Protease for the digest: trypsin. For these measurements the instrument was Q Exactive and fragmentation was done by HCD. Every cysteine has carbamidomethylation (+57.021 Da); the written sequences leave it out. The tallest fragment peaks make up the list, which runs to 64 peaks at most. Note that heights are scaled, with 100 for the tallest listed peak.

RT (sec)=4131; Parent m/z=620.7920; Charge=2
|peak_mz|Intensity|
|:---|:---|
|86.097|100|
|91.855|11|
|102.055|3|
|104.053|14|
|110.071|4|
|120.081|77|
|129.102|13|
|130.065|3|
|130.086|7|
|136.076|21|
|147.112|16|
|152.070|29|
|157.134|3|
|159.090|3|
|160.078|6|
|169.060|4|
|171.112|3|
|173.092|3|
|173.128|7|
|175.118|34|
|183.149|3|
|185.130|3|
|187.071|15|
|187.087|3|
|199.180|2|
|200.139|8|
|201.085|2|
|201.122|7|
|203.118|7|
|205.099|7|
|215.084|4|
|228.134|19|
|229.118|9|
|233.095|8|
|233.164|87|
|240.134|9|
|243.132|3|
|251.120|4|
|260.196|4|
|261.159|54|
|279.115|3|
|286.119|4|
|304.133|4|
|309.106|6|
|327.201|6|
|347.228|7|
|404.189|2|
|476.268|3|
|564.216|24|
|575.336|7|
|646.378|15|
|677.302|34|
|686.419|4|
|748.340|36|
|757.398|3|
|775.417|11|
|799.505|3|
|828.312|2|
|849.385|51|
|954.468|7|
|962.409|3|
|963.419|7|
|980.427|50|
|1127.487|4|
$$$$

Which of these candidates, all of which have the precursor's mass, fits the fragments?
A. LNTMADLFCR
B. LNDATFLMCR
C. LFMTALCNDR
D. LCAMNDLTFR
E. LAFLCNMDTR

Answer C: LFMTALCNDR.

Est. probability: 0.99
Ion assignments:
| m/z | ion |
|---|---|
| 86.097 | imm. L/I |
| 104.053 | imm. M |
| 120.081 | imm. F |
| 157.134 | internal AL-CO |
| 173.092 | internal TA |
| 175.118 | y1 |
| 185.130 | internal AL |
| 205.099 | internal MT-CO |
| 215.084 | internal MT-H2O |
| 233.095 | internal MT |
| 233.164 | a2 |
| 251.120 | internal FM-CO |
| 261.159 | b2 |
| 279.115 | internal FM |
| 286.119 | internal MTA-H2O |
| 304.133 | internal MTA |
| 404.189 | y3 |
| 564.216 | y4 |
| 677.302 | y5 |
| 748.340 | y6 |
| 849.385 | y7 |
| 962.409 | y8-H2O |
| 980.427 | y8 |
| 1127.487 | y9 |